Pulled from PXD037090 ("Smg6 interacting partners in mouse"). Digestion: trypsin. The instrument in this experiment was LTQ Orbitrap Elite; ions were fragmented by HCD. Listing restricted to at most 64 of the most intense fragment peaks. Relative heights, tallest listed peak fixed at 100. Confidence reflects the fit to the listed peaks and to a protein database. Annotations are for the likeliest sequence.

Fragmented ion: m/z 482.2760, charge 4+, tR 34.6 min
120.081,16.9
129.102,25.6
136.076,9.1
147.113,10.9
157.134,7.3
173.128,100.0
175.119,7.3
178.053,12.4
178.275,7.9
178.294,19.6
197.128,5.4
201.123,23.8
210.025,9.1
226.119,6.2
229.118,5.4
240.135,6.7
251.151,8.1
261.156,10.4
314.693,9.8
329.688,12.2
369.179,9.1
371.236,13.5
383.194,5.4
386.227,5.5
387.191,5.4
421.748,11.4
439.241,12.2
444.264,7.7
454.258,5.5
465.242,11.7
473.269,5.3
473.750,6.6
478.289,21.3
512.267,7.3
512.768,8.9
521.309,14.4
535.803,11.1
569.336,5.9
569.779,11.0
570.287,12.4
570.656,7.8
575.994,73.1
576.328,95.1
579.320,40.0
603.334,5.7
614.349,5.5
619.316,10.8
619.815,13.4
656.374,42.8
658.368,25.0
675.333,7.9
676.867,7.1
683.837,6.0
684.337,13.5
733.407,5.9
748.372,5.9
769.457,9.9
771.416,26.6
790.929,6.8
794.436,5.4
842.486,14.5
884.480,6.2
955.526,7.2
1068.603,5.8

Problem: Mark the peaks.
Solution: y1 +K at 147.113, y2 +N at 261.156, y4 +FL at 521.309, y5 +H at 658.368, y5++ at 329.688, y6++ +L at 386.227, y7 +A at 842.486, y7++ at 421.748, y8++ +L at 478.289, y9++ +D at 535.803, y10++ +S at 579.320, y15+++ at 575.994, b2 +SI at 201.123, b6 at 656.374, b7 +L at 769.457, y1-H2O at 129.102, a2 at 173.128, internal-DL at 229.118, internal-LH at 251.151, internal-DALS at 387.191, immonium F at 120.081, y15+++ 13C at 576.328

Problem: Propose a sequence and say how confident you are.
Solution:
1. SILRDALSDLALHFLNK: high

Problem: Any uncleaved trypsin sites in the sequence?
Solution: 1 in total, after R4.

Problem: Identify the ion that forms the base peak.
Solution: The peak at m/z 173.128 is a2: the first 2 residues (SI), charge 1+, minus CO.

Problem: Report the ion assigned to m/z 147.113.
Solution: The peak at m/z 147.113 belongs to y1, i.e. the last residue (K), charge 1+.

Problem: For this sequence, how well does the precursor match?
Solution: That is an error of +0.8 ppm, since the calculated m/z is 482.2756.